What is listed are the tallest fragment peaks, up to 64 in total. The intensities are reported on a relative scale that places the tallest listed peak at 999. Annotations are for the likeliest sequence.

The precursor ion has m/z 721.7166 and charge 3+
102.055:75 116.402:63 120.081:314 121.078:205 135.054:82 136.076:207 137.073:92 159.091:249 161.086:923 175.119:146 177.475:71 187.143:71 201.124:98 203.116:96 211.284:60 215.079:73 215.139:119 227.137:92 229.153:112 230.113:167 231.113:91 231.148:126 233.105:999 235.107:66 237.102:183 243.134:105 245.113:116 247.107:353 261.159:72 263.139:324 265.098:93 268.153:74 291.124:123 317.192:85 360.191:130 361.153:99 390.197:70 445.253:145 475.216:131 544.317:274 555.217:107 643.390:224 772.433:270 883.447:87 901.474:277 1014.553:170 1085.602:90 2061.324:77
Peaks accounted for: {"102.055": "imm. E", "136.076": "imm. Y", "175.119": "y1", "317.192": "y3", "445.253": "y4", "544.317": "y5", "643.390": "y6", "772.433": "y7", "883.447": "y8-H2O", "901.474": "y8", "1014.553": "y9", "1085.602": "y10"}
Top hit: QLDYVSATISALEEVVQAAR (probable, 90%)
Theoretical neutral mass: 2162.1219 Da
Error: +2.8 ppm
Explained intensity: 25%
Bonds covered: 9 of 19
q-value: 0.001
From protein: (S)-2-hydroxy-acid oxidase (LOC112296042, A9SRU3)
Location: 261-280
Protein's organism: Physcomitrium patens
Precursor neutral mass: 2162.128 Da

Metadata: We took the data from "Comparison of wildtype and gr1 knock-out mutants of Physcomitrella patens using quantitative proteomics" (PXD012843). The specimen is from Physcomitrium patens. The sample: material: protonema; treatment: low light; mixed genotypes: wild type background (plastid roGFP2 sensor line) and gr1 knockout. The proteins underwent trypsin digestion. Fragment spectra were generated by HCD and measured on Q Exactive.